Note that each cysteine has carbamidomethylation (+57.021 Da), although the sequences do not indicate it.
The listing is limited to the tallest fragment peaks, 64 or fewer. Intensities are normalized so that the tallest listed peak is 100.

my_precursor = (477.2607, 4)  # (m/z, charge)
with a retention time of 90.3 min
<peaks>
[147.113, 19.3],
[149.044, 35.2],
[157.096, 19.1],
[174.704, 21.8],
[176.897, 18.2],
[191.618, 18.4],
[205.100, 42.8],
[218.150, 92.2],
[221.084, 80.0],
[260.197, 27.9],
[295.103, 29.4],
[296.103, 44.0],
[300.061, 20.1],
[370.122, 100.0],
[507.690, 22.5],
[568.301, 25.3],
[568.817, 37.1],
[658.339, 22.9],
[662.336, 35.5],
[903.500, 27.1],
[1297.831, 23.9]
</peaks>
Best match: AKLDETLTMLKDLTDAK, 90%
Modifications: none; Elemental formula: C82H144N20O29S; Calculated monoisotopic mass: 1905.0129 Da; Precursor error: +0.4 ppm; Intensity explained: 26%; Protein match: Putative aminopeptidase YsdC (ysdC, P94521); Residues: 2-18; Organism: Bacillus subtilis; Order not shown by the fragments: A1-T6, T8-K11, D12-D15
Interpreted peaks:
<peaks>
[147.113, 19.3] (y1),
[149.044, 35.2] (?),
[157.096, 19.1] (?),
[174.704, 21.8] (?),
[176.897, 18.2] (?),
[191.618, 18.4] (?),
[205.100, 42.8] (?),
[218.150, 92.2] (y2),
[221.084, 80.0] (?),
[260.197, 27.9] (?),
[295.103, 29.4] (?),
[296.103, 44.0] (?),
[300.061, 20.1] (?),
[370.122, 100.0] (?),
[507.690, 22.5] (?),
[568.301, 25.3] (y10^2),
[568.817, 37.1] (?),
[658.339, 22.9] (b6),
[662.336, 35.5] (y6),
[903.500, 27.1] (?),
[1297.831, 23.9] (?)
</peaks>

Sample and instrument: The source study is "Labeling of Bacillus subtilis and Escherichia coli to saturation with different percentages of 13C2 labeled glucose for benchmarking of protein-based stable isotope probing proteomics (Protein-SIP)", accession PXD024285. Species listed for the study: Escherichia coli and Bacillus subtilis subsp. subtilis 6051-HGW. The sample: strain: ATCC 6051; material: cells; medium: Bacillus minimal medium with glucose; treatment: glucose-2-13C labeling; dose: 0% 13C2 glucose (natural abundance). Protease: trypsin. The instrument was Q Exactive Plus, and the fragmentation method was HCD.